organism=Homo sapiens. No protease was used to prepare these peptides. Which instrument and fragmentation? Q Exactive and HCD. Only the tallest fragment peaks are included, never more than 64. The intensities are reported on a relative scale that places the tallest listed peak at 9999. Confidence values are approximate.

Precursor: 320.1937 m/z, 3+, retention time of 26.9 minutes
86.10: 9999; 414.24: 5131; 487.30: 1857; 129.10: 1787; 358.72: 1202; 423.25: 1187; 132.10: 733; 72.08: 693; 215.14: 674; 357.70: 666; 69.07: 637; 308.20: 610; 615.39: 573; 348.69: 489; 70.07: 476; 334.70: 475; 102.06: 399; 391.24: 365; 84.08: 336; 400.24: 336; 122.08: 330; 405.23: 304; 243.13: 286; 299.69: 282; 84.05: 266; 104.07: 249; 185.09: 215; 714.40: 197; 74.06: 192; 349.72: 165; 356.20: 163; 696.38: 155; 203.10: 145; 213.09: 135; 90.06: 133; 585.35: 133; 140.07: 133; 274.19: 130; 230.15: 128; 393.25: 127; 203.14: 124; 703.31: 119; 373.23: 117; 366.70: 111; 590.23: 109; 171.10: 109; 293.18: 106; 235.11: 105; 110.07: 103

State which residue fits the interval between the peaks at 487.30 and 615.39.
The two peaks differ by 128.09; this matches lysine (K), residue mass 128.09.

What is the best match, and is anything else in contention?
IETKGRAAL
Certainty: almost certain, 99%
Not ruled out: none

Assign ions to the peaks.
immonium L/I at 86.10, b8(2+) at 414.24, y5 at 487.30, y7(2+) at 358.72, y8(2+) at 423.25, y1 at 132.10, a2 at 215.14, y6(2+) at 308.20, y6 at 615.39, immonium E at 102.06, immonium K-NH3 at 84.08, b8-H2O(2+) at 405.23, b2 at 243.13, y6-NH3(2+) at 299.69, immonium E-H2O at 84.05, immonium T at 74.06, y7-H2O(2+) at 349.72, internal-GRAA at 356.20, internal-TK at 230.15, y2 at 203.14

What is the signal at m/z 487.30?
m/z 487.30 represents y5, namely the last 5 residues (GRAAL), charge 1+.

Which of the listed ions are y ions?
y1, y2, y5, y6, y7 and y8.

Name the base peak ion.
The identity of the m/z 86.10 peak is immonium L/I: the immonium ion of leucine or isoleucine.